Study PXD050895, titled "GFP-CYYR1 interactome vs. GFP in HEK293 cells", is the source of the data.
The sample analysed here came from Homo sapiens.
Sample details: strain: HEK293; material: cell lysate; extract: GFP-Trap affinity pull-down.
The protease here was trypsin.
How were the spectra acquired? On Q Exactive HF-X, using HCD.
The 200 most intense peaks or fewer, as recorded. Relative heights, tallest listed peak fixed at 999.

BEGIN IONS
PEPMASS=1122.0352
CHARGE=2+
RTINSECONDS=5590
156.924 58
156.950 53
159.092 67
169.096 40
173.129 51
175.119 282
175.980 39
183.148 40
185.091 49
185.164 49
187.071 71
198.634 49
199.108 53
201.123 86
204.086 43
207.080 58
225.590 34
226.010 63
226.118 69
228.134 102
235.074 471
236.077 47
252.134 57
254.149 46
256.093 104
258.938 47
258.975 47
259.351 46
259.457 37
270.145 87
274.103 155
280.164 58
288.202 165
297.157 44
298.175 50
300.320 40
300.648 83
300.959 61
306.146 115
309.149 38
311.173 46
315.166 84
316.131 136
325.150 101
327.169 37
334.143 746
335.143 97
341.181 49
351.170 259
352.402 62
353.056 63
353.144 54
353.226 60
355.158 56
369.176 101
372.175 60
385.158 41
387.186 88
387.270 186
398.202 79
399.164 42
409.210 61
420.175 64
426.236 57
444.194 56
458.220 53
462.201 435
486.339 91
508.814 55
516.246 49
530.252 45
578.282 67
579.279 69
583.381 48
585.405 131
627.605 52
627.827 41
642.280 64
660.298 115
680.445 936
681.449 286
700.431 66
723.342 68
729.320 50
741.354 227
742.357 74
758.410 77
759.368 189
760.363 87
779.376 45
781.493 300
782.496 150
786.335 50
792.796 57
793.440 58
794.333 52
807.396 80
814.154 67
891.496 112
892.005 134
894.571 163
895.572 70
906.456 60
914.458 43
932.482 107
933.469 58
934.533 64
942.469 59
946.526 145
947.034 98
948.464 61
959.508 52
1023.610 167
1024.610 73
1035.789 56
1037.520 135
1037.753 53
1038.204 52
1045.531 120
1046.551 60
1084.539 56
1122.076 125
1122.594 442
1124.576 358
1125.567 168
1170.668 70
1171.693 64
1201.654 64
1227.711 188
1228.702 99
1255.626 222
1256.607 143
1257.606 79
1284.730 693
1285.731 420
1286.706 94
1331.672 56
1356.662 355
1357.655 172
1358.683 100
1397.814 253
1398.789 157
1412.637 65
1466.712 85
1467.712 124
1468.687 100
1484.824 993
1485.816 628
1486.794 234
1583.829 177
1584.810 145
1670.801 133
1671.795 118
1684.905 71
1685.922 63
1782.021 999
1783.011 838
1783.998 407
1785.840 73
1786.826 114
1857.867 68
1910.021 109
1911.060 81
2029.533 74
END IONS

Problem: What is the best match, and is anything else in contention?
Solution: GESLADSVQTMSCYADVVVLR
Match probability: 99%

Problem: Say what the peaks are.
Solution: [(175.12, "y1"), (187.07, "b2"), (256.09, "b3-H2O"), (274.10, "b3"), (288.20, "y2"), (297.16, "internal-SVQ-H2O"), (315.17, "internal-SVQ"), (369.18, "b4-H2O"), (387.19, "b4"), (387.27, "y3"), (458.22, "b5"), (486.34, "y4"), (585.41, "y5"), (700.43, "y6"), (934.53, "y8"), (1124.58, "y10"), (1356.66, "y12"), (1357.66, "y12 M+1"), (1466.71, "y13-H2O"), (1467.71, "y13-H2O M+1"), (1785.84, "y16")]

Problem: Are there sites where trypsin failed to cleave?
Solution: None.

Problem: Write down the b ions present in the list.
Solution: b2, b3, b4 and b5.

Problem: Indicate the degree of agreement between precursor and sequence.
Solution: The calculated m/z is 1122.0378, so the error is -2.3 ppm.